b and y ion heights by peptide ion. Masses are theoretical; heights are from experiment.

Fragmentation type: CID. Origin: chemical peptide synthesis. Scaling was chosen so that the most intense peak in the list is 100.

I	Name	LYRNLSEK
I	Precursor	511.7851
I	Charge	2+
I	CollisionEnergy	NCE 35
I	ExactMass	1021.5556
m/z | intensidade | atribuição
:-: | :-: | :-:
147.11 | 5 | y1+
274.15 | 1 | b4++
276.16 | 7 | y2+
277.15 | 4 | b2+
295.66 | 1 | y5++
330.70 | 1 | b5++
363.19 | 17 | y3+
373.71 | 4 | y6++
374.21 | 4 | b6++
433.26 | 7 | b3+
438.73 | 2 | b7++
455.24 | 12 | y7++
476.27 | 4 | y4+
547.30 | 8 | b4+
590.31 | 8 | y5+
660.38 | 32 | b5+
746.42 | 15 | y6+
747.41 | 42 | b6+
876.46 | 100 | b7+
909.48 | 3 | y7+

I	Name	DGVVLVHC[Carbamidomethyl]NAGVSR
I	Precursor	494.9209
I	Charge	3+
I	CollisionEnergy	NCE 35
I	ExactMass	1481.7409
m/z | intensidade | atribuição
:-: | :-: | :-:
173.06 | 2 | b2+
175.12 | 1 | y1+
181.11 | 1 | y3++
245.14 | 2 | y5++
262.15 | 3 | y2+
272.12 | 21 | b3+
302.16 | 1 | y6++
360.71 | 1 | b7++
361.22 | 3 | y3+
371.19 | 7 | b4+
382.18 | 2 | y7++
418.24 | 14 | y4+
450.71 | 8 | y8++
484.28 | 8 | b5+
500.24 | 1 | y9++
533.26 | 9 | b10++
556.79 | 30 | y10++
561.77 | 3 | b11++
583.34 | 3 | b6+
603.32 | 2 | y6+
606.32 | 100 | y11++
611.31 | 4 | b12++
654.82 | 1 | b13++
655.85 | 5 | y12++
684.36 | 2 | y13++
720.40 | 1 | b7+
763.35 | 4 | y7+
880.43 | 1 | b8+
1065.51 | 1 | b10+
1122.54 | 1 | b11+

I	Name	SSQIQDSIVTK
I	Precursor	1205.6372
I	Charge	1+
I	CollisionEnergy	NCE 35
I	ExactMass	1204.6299
m/z | intensidade | atribuição
:-: | :-: | :-:
347.23 | 3 | y3+
416.21 | 17 | b4+
460.31 | 21 | y4+
544.27 | 10 | b5+
547.34 | 100 | y5+
659.30 | 25 | b6+
662.37 | 43 | y6+
746.33 | 24 | b7+
790.43 | 29 | y7+
859.42 | 41 | b8+
903.51 | 29 | y8+
958.48 | 41 | b9+
1031.57 | 10 | y9+
1059.53 | 15 | b10+
1118.61 | 3 | y10+

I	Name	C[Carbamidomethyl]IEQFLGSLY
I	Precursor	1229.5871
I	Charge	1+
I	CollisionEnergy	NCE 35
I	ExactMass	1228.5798
m/z | intensidade | atribuição
:-: | :-: | :-:
382.20 | 1 | y3+
403.16 | 2 | b3+
439.22 | 1 | y4+
531.22 | 3 | b4+
552.30 | 1 | y5+
678.29 | 13 | b5+
699.37 | 5 | y6+
791.38 | 24 | b6+
827.43 | 3 | y7+
848.40 | 14 | b7+
935.43 | 34 | b8+
956.47 | 5 | y8+
1048.51 | 100 | b9+
1069.56 | 1 | y9+

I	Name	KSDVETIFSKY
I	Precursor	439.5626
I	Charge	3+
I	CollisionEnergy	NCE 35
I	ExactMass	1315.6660
m/z | intensidade | atribuição
:-: | :-: | :-:
166.08 | 1 | b3++
182.08 | 14 | y1+
199.11 | 4 | y3++
216.13 | 1 | b2+
272.64 | 20 | y4++
280.14 | 8 | b5++
310.18 | 2 | y2+
329.18 | 9 | y5++
330.66 | 4 | b6++
331.16 | 2 | b3+
379.71 | 10 | y6++
387.21 | 45 | b7++
397.21 | 13 | y3+
430.23 | 57 | b4+
444.23 | 1 | y7++
460.74 | 16 | b8++
493.76 | 1 | y8++
504.26 | 3 | b9++
544.28 | 100 | y4+
551.28 | 1 | y9++
559.27 | 10 | b5+
568.30 | 22 | b10++
594.79 | 1 | y10++
657.36 | 4 | y5+
660.32 | 20 | b6+
758.41 | 1 | y6+
773.40 | 12 | b7+
920.47 | 1 | b8+
1007.50 | 1 | b9+

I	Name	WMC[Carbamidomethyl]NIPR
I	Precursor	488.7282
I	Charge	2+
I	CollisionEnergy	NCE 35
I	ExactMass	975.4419
m/z | intensidade | atribuição
:-: | :-: | :-:
175.12 | 2 | y1+
272.17 | 34 | y2+
318.13 | 18 | b2+
330.17 | 3 | y5++
385.26 | 4 | y3+
395.69 | 2 | y6++
478.16 | 6 | b3+
499.30 | 13 | y4+
592.20 | 2 | b4+
659.33 | 100 | y5+
705.28 | 16 | b5+
790.37 | 14 | y6+
802.34 | 1 | b6+

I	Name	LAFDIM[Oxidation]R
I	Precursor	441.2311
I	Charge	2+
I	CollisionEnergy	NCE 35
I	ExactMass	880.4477
m/z | intensidade | atribuição
:-: | :-: | :-:
175.12 | 2 | y1+
185.13 | 27 | b2+
275.64 | 1 | y4++
322.15 | 5 | y2+
332.20 | 5 | b3+
349.17 | 27 | y5++
384.69 | 2 | y6++
435.24 | 7 | y3+
447.22 | 1 | b4+
550.27 | 18 | y4+
560.31 | 2 | b5+
697.33 | 100 | y5+
707.34 | 2 | b6+
768.37 | 9 | y6+

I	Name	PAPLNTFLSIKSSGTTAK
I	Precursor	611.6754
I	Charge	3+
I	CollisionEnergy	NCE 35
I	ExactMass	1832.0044
m/z | intensidade | atribuição
:-: | :-: | :-:
218.15 | 1 | y2+
239.14 | 1 | y5++
266.15 | 1 | b3+
282.65 | 1 | y6++
319.20 | 1 | y3+
326.17 | 1 | y7++
379.23 | 1 | b4+
390.22 | 1 | y8++
420.25 | 1 | y4+
446.76 | 1 | y9++
477.27 | 1 | y5+
490.27 | 1 | y10++
493.28 | 1 | b5+
546.82 | 1 | y11++
564.30 | 1 | y6+
591.85 | 1 | b11++
594.32 | 1 | b6+
620.35 | 1 | y12++
635.36 | 1 | b12++
651.33 | 3 | y7+
670.87 | 1 | y13++
727.90 | 7 | y14++
741.39 | 1 | b7+
757.91 | 1 | b15++
779.43 | 1 | y8+
784.44 | 3 | y15++
808.44 | 1 | b16++
832.96 | 100 | y16++
854.48 | 1 | b8+
868.48 | 7 | y17++
892.51 | 1 | y9+
941.51 | 1 | b9+
979.54 | 1 | y10+
1054.59 | 1 | b10+
1092.63 | 1 | y11+
1182.69 | 1 | b11+
1239.69 | 1 | y12+
1340.74 | 1 | y13+

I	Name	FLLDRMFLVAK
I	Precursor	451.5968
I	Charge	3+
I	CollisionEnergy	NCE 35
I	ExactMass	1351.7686
m/z | intensidade | atribuição
:-: | :-: | :-:
147.11 | 1 | y1+
159.11 | 1 | y3++
215.65 | 1 | y4++
218.15 | 1 | y2+
261.16 | 9 | b2+
289.19 | 1 | y5++
317.22 | 1 | y3+
323.19 | 1 | b5++
354.71 | 1 | y6++
374.24 | 1 | b3+
388.71 | 1 | b6++
430.30 | 1 | y4+
432.76 | 2 | y7++
462.24 | 1 | b7++
489.27 | 1 | b4+
490.27 | 4 | y8++
518.79 | 1 | b8++
546.82 | 100 | y9++
568.32 | 1 | b9++
577.37 | 1 | y5+
603.36 | 10 | y10++
603.84 | 10 | b10++
645.37 | 1 | b5+
708.41 | 1 | y6+
776.41 | 1 | b6+
864.51 | 1 | y7+
923.48 | 1 | b7+
1036.56 | 1 | b8+

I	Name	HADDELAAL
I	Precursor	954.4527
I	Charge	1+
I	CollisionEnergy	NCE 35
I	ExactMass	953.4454
m/z | intensidade | atribuição
:-: | :-: | :-:
324.13 | 2 | b3+
439.16 | 6 | b4+
516.30 | 1 | y5+
568.20 | 12 | b5+
631.33 | 1 | y6+
681.28 | 32 | b6+
746.36 | 1 | y7+
752.32 | 65 | b7+
817.39 | 1 | y8+
823.36 | 100 | b8+

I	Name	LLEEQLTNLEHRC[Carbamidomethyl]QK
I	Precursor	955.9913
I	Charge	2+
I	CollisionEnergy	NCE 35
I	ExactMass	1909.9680
m/z | intensidade | atribuição
:-: | :-: | :-:
275.17 | 1 | y2+
356.22 | 4 | b3+
435.20 | 14 | y3+
485.26 | 5 | b4+
542.77 | 1 | y8++
591.30 | 43 | y4+
593.29 | 4 | y9++
613.32 | 12 | b5+
649.84 | 7 | y10++
713.86 | 26 | y11++
726.40 | 11 | b6+
728.36 | 100 | y5+
818.91 | 25 | b13++
827.45 | 27 | b7+
842.91 | 25 | y13++
857.40 | 52 | y6+
882.94 | 100 | b14++
899.45 | 16 | y14++
941.49 | 9 | b8+
970.49 | 18 | y7+
1054.58 | 21 | b9+
1084.53 | 36 | y8+
1183.62 | 15 | b10+
1185.58 | 61 | y9+
1298.66 | 30 | y10+
1320.68 | 29 | b11+
1426.72 | 8 | y11+
1476.78 | 22 | b12+
1555.76 | 2 | y12+
1636.81 | 3 | b13+
1684.81 | 2 | y13+
1764.87 | 1 | b14+

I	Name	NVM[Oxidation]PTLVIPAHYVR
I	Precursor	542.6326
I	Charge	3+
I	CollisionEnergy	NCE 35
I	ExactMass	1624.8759
m/z | intensidade | atribuição
:-: | :-: | :-:
175.12 | 1 | y1+
214.12 | 8 | b2+
219.13 | 1 | y3++
274.19 | 1 | y2+
287.66 | 1 | y4++
323.18 | 1 | y5++
361.15 | 10 | b3+
371.70 | 12 | y6++
428.25 | 4 | y7++
437.25 | 2 | y3+
458.21 | 1 | b4+
477.78 | 3 | y8++
534.32 | 6 | y9++
559.25 | 1 | b5+
574.31 | 2 | y4+
584.85 | 3 | y10++
595.32 | 1 | b11++
633.37 | 100 | y11++
645.35 | 1 | y5+
672.34 | 3 | b6+
706.89 | 83 | y12++
726.39 | 1 | b13++
742.40 | 16 | y6+
756.42 | 1 | y13++
771.41 | 9 | b7+
855.48 | 2 | y7+
884.49 | 2 | b8+
954.55 | 2 | y8+
1067.64 | 1 | y9+
1168.68 | 1 | y10+
1189.64 | 1 | b11+

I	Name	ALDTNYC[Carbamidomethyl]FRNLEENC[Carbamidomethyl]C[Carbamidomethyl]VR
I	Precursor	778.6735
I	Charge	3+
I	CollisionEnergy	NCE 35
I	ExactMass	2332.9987
m/z | intensidade | atribuição
:-: | :-: | :-:
274.19 | 2 | y2+
297.63 | 1 | y4++
300.16 | 7 | b3+
354.65 | 3 | y5++
401.20 | 7 | b4+
419.17 | 3 | y6++
434.22 | 9 | y3+
515.25 | 8 | b5+
540.23 | 4 | y8++
571.26 | 5 | b9++
594.25 | 15 | y4+
597.26 | 1 | y9++
628.28 | 16 | b10++
675.31 | 45 | y10++
678.31 | 13 | b6+
684.82 | 28 | b11++
708.29 | 27 | y5+
748.84 | 56 | y11++
749.34 | 56 | b12++
813.86 | 11 | b13++
828.86 | 89 | y12++
837.33 | 48 | y6+
838.34 | 23 | b7+
910.39 | 100 | y13++
950.90 | 9 | b15++
966.38 | 47 | y7+
967.41 | 89 | y14++
985.41 | 6 | b8+
1017.93 | 80 | y15++
1030.92 | 3 | b16++
1079.46 | 5 | y8+
1080.45 | 19 | b17++
1131.99 | 1 | y17++
1141.51 | 5 | b9+
1193.50 | 6 | y9+
1255.55 | 4 | b10+
1349.60 | 1 | y10+
1368.64 | 2 | b11+
1497.68 | 2 | b12+
1626.72 | 1 | b13+